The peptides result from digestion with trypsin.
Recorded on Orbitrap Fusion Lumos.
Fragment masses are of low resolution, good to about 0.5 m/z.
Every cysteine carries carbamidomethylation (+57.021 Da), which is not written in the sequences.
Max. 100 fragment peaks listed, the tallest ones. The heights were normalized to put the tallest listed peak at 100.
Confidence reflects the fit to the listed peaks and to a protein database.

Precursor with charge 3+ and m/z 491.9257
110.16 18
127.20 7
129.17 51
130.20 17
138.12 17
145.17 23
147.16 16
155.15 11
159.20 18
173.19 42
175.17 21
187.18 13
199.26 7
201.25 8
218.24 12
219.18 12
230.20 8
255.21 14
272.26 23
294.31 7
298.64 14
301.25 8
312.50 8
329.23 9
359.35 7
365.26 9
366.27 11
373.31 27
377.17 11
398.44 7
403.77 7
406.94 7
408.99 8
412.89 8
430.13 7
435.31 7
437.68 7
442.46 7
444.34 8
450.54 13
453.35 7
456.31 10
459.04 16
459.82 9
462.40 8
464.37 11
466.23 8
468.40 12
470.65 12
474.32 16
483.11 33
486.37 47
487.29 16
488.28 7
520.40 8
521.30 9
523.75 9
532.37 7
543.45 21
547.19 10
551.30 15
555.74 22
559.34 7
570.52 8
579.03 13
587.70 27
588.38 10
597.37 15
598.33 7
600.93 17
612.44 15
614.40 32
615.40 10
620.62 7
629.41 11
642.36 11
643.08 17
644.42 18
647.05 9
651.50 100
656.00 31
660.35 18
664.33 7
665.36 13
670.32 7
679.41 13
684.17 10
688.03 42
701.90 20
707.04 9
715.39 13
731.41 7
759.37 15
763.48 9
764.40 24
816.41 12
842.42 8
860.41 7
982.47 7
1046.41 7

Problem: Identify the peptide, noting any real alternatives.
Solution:
1. ATTDRDVTQLTPR (prob. 99%)

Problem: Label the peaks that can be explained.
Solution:
m/z 145.17: a(2)
m/z 155.15: b(2)-H2O
m/z 173.19: b(2)
m/z 175.17: y(1)
m/z 187.18: y(3)++
m/z 255.21: y(2)-NH3
m/z 272.26: y(2)
m/z 373.31: y(3)
m/z 486.37: y(4)
m/z 487.29: y(4) iso1
m/z 543.45: y(9)++
m/z 551.30: b(10)++
m/z 597.37: y(5)-NH3
m/z 598.33: y(5)-NH3 iso1
m/z 600.93: y(10)++
m/z 614.40: y(5)
m/z 615.40: y(5) iso1
m/z 651.50: y(11)++
m/z 660.35: b(6)
m/z 701.90: y(12)++
m/z 715.39: y(6)
m/z 759.37: b(7)
m/z 842.42: b(8)-H2O
m/z 860.41: b(8)

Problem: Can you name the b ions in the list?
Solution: b2, b6, b7, b8 and b10.

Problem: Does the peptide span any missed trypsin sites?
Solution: 1 altogether: after R5.

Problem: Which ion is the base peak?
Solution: Ion y(11)++ is the peak at m/z 651.50: the last 11 residues (TDRDVTQLTPR), charge 2+.